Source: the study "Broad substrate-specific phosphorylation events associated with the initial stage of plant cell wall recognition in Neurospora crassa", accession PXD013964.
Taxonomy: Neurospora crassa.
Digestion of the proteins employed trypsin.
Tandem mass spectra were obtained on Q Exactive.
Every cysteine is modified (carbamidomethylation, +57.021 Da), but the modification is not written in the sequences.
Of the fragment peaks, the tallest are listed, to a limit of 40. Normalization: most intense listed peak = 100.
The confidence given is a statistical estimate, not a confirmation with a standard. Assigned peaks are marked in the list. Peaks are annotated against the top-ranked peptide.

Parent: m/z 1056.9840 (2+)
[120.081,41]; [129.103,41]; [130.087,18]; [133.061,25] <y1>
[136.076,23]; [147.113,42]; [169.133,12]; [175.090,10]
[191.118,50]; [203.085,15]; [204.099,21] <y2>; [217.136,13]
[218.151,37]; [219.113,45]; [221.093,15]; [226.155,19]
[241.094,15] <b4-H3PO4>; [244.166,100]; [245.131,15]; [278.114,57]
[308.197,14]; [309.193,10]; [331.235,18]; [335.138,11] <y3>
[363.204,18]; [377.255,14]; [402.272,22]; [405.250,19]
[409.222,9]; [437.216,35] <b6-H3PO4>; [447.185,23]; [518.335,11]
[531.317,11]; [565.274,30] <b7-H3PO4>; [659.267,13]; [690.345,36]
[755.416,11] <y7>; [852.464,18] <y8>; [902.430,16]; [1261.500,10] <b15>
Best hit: GGGS(ph)PVQGGQGQGGGPPPLLMAN [90%]
Modified residues: phosphorylation on S4 | Elemental formula: C85H138N27O32PS | Precursor mass error: +3.5 ppm | Intensity explained: 18% | Cleavages seen: 5 of 22 | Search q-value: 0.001 | Protein match: Phospholipid-binding protein (NCU02026, Q1K923) | Position in protein: 113-135 | Neutral mass: 2111.953 Da | Cleavage: one end was not made by the enzyme | Order not fixed by the main ion series: G1-G15, P17-L20